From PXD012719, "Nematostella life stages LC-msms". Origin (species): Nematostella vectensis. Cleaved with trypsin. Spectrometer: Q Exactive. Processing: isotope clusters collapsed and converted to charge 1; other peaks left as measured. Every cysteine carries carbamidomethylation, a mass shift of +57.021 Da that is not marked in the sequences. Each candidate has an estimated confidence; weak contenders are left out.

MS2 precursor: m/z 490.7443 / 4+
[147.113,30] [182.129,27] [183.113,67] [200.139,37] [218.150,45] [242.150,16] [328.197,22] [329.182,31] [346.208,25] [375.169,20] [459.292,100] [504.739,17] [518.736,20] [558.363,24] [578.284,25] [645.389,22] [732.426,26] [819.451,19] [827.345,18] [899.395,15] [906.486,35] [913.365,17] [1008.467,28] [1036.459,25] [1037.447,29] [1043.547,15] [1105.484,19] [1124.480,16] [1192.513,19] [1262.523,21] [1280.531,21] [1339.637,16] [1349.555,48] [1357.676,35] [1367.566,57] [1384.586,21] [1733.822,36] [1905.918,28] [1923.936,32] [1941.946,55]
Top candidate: QVSCKGEGAHSSSSVLQAK
Certainty: very high, 99%
Elemental formula: C79H134N26O30S
Calculated monoisotopic mass: 1958.9480 Da
Precursor error: +0.1 ppm
Intensity explained: 54%
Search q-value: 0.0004
Neutral mass: 1958.948 Da
Order not shown by the fragments: Q1-V2, S3-K5, G6-A9
Peak assignments: y1 147.113 | a2 200.139 | y2 218.150 | LQ internal 242.150 | y3-H2O 328.197 | y3-NH3 329.182 | y3 346.208 | y4 459.292 | b10-H2O++ 518.736 | y5 558.363 | y17+++ 578.284 | y6 645.389 | y7 732.426 | y8 819.451 | b9-H2O 899.395 | y9 906.486 | b10-H2O 1036.459 | b10-NH3 1037.447 | y10 1043.547 | b11-NH3 1124.480 | y14 1357.676 | b14-H2O 1384.586